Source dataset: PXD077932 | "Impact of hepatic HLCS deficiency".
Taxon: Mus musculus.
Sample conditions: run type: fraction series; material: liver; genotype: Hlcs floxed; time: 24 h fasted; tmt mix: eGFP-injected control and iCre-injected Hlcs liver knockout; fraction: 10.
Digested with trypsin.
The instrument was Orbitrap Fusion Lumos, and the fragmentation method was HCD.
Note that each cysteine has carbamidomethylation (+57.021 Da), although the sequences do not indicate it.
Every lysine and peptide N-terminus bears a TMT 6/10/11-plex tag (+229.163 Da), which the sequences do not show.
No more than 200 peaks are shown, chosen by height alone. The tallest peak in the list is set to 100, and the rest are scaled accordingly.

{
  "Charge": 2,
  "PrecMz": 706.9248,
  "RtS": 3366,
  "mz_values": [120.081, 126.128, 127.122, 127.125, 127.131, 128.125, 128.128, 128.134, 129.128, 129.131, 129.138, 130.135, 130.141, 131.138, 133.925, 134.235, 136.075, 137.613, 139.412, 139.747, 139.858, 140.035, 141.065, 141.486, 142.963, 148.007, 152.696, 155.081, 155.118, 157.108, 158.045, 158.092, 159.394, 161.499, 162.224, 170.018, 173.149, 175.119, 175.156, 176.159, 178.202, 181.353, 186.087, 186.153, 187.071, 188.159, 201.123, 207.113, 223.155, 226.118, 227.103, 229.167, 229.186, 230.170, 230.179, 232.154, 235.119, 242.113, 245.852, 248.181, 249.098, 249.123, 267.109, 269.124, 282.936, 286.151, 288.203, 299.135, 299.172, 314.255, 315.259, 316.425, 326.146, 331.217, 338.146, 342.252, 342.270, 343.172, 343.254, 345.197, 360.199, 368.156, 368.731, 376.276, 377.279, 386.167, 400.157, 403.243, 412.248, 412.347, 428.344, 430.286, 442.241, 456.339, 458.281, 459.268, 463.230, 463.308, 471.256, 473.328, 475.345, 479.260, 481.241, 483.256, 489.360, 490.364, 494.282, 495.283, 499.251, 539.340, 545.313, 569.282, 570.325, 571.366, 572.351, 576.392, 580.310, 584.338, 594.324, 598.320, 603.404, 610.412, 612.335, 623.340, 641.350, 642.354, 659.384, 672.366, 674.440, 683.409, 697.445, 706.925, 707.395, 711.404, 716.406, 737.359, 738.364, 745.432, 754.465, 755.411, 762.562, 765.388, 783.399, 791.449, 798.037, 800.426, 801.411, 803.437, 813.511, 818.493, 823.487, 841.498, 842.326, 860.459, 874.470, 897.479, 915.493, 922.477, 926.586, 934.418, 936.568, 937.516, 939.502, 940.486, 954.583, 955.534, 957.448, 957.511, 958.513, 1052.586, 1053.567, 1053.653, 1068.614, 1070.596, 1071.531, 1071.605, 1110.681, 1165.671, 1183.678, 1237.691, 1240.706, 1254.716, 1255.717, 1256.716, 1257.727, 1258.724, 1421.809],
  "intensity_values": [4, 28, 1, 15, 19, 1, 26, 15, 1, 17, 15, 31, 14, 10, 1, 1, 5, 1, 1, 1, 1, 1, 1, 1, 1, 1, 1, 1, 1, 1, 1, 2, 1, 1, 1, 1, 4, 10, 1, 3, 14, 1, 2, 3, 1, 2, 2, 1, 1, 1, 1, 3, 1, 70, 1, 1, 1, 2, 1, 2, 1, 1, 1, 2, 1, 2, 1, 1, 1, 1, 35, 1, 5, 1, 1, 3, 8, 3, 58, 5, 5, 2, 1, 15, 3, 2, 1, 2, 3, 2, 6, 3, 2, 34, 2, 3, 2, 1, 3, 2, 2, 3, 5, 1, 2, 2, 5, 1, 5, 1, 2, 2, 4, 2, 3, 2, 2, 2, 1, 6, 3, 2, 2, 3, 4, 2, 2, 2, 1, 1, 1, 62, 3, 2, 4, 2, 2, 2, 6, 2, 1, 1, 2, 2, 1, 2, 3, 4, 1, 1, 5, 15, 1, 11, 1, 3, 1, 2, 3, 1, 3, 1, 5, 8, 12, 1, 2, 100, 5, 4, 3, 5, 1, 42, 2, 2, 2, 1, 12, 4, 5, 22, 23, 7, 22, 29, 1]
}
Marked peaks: 957.511 [y10]; 230.170 [cleaved tag]; 706.925 [parent^2]; 343.254 [b1]; 1070.596 [y11]; 315.259 [a1]; 456.339 [b2]; 130.135 [reporter ion]; 126.128 [reporter ion]; 128.128 [reporter ion]; 127.131 [reporter ion]; 129.131 [reporter ion]; 129.138 [reporter ion]; 128.134 [reporter ion]; 841.498 [b7]; 127.125 [reporter ion]; 130.141 [reporter ion]; 954.583 [b8]; 860.459 [y9]; 131.138 [reporter ion]; 175.119 [y1]; 940.486 [y10-NH3]; 428.344 [a2]; 754.465 [b6]; 499.251 [internal PGSGSL]; 360.199 [y3]; 958.513 [y10 isotope]; 823.487 [b7-H2O]; 1053.653 [b9]; 939.502 [y10-H2O]; 716.406 [y7]; 803.437 [y8]; 1052.586 [y11-H2O]; 572.351 [y5]; 343.172 [y3-NH3]; 1053.567 [y11-NH3]; 926.586 [a8]; 479.260 [y10^2]; 459.268 [y4]; 936.568 [b8-H2O]; 286.151 [y2-NH3]; 442.241 [y4-NH3]; 610.412 [b4]; 242.113 [internal PGS]; 1110.681 [b10]; 659.384 [y6]; 158.092 [y1-NH3]; 1071.605 [y11 isotope]; 186.087 [internal GQ]; 386.167 [internal PGSGS]; 201.123 [internal SL]; 299.135 [internal PGSG]; 697.445 [b5]; 129.128 [reporter ion]; 127.122 [reporter ion]; 155.081 [internal PG]; 128.125 [reporter ion]; 157.108 [y1-H2O]
Plausible peptides:
1. ILPGSGSLVGQR (confidence 99%)
Modified residues: only the fixed ones; Chemical formula: C59[13C]4H110N17[15N]O18; Error: +0.0 ppm; Intensity explained: 67%; Bonds covered: 11 of 11; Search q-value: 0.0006; Species: Mus musculus; Measured neutral mass: 1411.835 Da; Residues whose order the peaks leave open: none